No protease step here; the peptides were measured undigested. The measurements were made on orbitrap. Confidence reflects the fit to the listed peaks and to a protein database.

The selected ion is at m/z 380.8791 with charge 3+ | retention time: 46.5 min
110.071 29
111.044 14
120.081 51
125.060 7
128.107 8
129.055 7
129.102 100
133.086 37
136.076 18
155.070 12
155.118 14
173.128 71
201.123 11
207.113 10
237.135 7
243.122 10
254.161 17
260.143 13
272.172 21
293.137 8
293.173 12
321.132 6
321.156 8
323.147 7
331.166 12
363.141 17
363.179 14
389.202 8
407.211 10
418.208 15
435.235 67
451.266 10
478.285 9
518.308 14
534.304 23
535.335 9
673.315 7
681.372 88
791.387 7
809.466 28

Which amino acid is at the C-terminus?
Y (tyrosine).

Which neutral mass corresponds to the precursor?
In daltons, 1139.615, from (m/z − 1.00728) × 3.

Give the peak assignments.
y3+ +PRY at 435.235; y4+ +V at 534.304; y5+ +F at 681.372; y6+ +K at 809.466; b2+ +TV at 201.123; y2-NH3+ at 321.156; y3-NH3+ at 418.208; a2+ at 173.128; internal PR at 254.161; internal MK at 260.143; internal MKF at 407.211; immonium F at 120.081; immonium Y at 136.076

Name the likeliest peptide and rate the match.
TVMKFVPRY [almost certain]